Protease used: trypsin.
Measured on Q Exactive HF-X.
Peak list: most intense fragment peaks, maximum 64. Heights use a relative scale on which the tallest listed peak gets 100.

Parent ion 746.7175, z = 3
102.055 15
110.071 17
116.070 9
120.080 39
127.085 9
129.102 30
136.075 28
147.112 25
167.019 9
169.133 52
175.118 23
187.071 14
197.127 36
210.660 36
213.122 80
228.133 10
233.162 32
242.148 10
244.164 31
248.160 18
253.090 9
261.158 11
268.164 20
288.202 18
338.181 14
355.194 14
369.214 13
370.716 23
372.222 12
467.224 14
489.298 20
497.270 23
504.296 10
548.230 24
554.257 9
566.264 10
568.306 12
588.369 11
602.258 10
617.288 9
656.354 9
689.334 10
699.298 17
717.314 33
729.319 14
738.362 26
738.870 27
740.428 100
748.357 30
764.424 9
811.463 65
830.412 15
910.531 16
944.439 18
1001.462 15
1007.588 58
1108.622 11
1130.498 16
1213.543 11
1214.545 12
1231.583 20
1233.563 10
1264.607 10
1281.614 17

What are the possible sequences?
ISHESYLNGETPVAPSAIQPK
Estimated confidence: secure

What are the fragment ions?
- 740.43: y7
- 811.46: y8
- 1007.59: y10
- 169.13: int PV-CO
- 197.13: int PV
- 717.31: b6
- 244.16: y2
- 129.10: y1-H2O
- 136.08: immonium Y
- 147.11: y1
- 497.27: int PSAIQ
- 370.72: y7(2+)
- 268.16: int PVA
- 944.44: b8
- 699.30: b6-H2O
- 110.07: immonium H
- 910.53: y9
- 1130.50: b10
- 102.06: immonium E
- 1001.46: b9
- 830.41: b7
- 467.22: b4
- 338.18: b3
- 187.07: int GE
- 355.19: y3-NH3
- 369.21: int TPVA
- 372.22: y3
- 1214.55: b11-H2O iso1
- 1213.54: b11-H2O
- 1108.62: y11
- 504.30: y10(2+)
- 242.15: int IQ
- 228.13: int LN
- 554.26: b5

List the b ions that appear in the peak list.
b3, b4, b5, b6, b7, b8, b9 and b10.

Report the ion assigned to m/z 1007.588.
m/z 1007.588 is assigned as y10, that is, the last 10 residues (PVAPSAIQPK), charge 1+.

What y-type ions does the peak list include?
y1, y2, y3, y7, y8, y9, y10 and y11.